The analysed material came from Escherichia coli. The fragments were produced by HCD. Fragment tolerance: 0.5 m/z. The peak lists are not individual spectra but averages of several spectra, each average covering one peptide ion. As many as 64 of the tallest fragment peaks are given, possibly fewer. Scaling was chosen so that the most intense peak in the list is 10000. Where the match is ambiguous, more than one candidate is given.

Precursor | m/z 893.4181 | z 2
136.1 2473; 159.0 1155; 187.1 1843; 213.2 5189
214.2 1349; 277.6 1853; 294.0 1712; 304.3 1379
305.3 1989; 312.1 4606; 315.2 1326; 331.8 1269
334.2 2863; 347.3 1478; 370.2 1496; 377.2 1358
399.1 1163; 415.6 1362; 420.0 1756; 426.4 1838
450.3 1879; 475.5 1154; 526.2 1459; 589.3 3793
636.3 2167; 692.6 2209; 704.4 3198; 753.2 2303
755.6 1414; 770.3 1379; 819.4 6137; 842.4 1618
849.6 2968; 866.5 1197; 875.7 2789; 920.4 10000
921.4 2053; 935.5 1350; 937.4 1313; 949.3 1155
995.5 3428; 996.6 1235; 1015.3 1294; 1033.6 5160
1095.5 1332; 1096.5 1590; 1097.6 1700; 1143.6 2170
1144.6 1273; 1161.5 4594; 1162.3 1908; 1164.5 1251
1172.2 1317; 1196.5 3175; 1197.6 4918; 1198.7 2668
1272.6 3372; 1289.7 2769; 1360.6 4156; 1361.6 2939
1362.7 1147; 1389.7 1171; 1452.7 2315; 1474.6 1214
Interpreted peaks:
* 347.3 = y3 +TAR
* 589.3 = y5 +LE
* 704.4 = y6 +D
* 819.4 = y7 +N[Deamidated]
* 920.4 = y8 +T
* 1033.6 = y9 +L
* 1161.5 = y10 +Q
* 1289.7 = y11 +Q
* 1452.7 = y12 +Y
* 187.1 = b2 +GE
* 334.2 = b3 +F
* 753.2 = b6 +YQQ
* 866.5 = b7 +L
* 1197.6 = b10 +TN[Deamidated]D
* 1143.6 = y10-H2O
* 136.1 = Y immonium
* 921.4 = y8 isotope
* 1144.6 = y10-H2O isotope
* 1198.7 = b10 isotope
Call: GEFYQQLTN[Deamidated]DLETAR, 0.99
Molecular formula: C77H116N20O29; Theoretical neutral mass: 1784.8217 Da; Source protein: 2-amino-3-ketobutyrate coenzyme A ligase (kbl, P0AB77); Residues: 3-17; Species: Escherichia coli